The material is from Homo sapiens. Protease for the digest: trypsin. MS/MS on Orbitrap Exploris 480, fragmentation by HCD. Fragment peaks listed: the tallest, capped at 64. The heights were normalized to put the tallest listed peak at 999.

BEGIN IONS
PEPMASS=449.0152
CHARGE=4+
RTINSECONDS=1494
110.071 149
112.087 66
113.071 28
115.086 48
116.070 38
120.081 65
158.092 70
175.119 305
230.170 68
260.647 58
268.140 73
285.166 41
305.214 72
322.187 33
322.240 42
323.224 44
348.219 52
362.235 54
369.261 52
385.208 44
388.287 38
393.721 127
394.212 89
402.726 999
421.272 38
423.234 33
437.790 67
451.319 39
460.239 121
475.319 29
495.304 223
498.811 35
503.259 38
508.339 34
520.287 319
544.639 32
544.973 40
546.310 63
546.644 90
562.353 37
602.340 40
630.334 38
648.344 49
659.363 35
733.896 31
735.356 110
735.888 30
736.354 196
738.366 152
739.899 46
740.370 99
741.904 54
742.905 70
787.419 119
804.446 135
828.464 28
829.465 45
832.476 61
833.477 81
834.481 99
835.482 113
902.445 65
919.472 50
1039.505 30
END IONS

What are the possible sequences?
(tmtpro)-K(tmtpro)HN(deam)QRPTFR 99%

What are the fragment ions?
| m/z | ion |
|---|---|
| 175.119 | y1 +R |
| 322.187 | y2 +F |
| 423.234 | y3 +T |
| 520.287 | y4 +P |
| 260.647 | y4^2 |
| 804.446 | y6 +QR |
| 402.726 | y6^2 |
| 919.472 | y7 +N(deam) |
| 460.239 | y7^2 |
| 369.261 | b1^2 +(tmtpro)-K(tmtpro) |
| 437.790 | b2^2 +H |
| 495.304 | b3^2 +N(deam) |
| 158.092 | y1-NH3 |
| 503.259 | y4-NH3 |
| 659.363 | y5-NH3 |
| 787.419 | y6-NH3 |
| 393.721 | y6-H2O^2 |
| 394.212 | y6-NH3^2 |
| 902.445 | y7-NH3 |
| 1039.505 | y8-NH3 |
| 285.166 | internal-QR |
| 110.071 | H immonium |
| 112.087 | R-NH3 immonium |
| 120.081 | F immonium |
| 305.214 | cleaved tag |

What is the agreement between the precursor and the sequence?
m/z (calc) = 449.0161; error = -2.0 ppm.

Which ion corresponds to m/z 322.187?
m/z 322.187 = y2; the last 2 residues (FR), charge 1+.

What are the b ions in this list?
b1, b2 and b3.